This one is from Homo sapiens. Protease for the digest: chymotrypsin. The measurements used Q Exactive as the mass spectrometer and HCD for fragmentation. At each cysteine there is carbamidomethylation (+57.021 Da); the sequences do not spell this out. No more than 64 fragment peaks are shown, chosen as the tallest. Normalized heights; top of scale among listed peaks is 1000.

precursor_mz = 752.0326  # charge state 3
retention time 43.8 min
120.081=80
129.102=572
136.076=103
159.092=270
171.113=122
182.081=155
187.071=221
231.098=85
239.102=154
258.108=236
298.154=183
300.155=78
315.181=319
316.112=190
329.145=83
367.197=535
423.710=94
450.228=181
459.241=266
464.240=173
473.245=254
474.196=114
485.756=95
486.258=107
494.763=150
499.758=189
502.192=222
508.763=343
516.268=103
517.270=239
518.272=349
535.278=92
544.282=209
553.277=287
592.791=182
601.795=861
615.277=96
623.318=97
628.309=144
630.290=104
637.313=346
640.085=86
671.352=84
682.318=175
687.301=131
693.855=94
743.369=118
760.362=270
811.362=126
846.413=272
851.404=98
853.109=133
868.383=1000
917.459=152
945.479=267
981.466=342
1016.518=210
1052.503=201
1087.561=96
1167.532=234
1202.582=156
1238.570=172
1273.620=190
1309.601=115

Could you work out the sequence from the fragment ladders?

The precursor is at m/z 752.0326, its charge is 3+, and its neutral mass is 2253.076 Da.

y series read C-terminus first; origin at water plus a proton (19.018):
y1 182.081: +163.063 = Y
y2 239.102: +57.021 = G
y3 367.197: +128.095 = K
y4 553.277: +186.080 = W
y5 682.318: +129.041 = E
y6 811.362: +129.044 = E
y7 868.383: +57.021 = G
y8 981.466: +113.083 = L/I
y9 1052.503: +71.037 = A
y10 1167.532: +115.029 = D
y11 1238.570: +71.038 = A
y12 1309.601: +71.031 = A
The last y ion falls 944.48 short of MH+, which corresponds to a gap, left open

Starting from a proton (1.007), the b series reads from the N-terminus:
b? 846.413: +845.406 = a gap, left open
b? 945.479: +99.066 = V
b? 1016.518: +71.039 = A
b? 1087.561: +71.043 = A
b? 1202.582: +115.021 = D
b? 1273.620: +71.038 = A

From these steps alone: (845.406 Da)VAADALGEEWKGY. I and L are not distinguished.

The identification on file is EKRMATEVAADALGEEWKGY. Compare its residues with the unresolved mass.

845.406: EKRMATE, 845.407 by calculation
Calculated mass 2253.074 Da; observed 2253.076 Da.

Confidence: high, 98%
Labelled peaks: 136.076 imm Y; 159.092 imm W; 171.113 int VA; 182.081 y1; 187.071 int AD; 231.098 int TE; 239.102 y2; 258.108 int AAD; 300.155 b5-NH3^2; 315.181 int WK; 316.112 int GEE; 329.145 int AADA; 367.197 y3; 423.710 b7^2; 464.240 b8-H2O^2; 473.245 b8^2; 499.758 b9-H2O^2; 502.192 int GEEW; 508.763 b9^2; 535.278 b10-H2O^2; 544.282 b10^2; 553.277 y4; 592.791 b11-H2O^2; 601.795 b11^2; 628.309 b12-H2O^2; 637.313 b12^2; 682.318 y5; 693.855 b13^2; 760.362 y14-H2O^2; 811.362 y6; 846.413 b7; 851.404 b16^2; 868.383 y7; 945.479 b8; 981.466 y8; 1016.518 b9; 1052.503 y9; 1087.561 b10; 1167.532 y10; 1202.582 b11; 1238.570 y11; 1273.620 b12; 1309.601 y12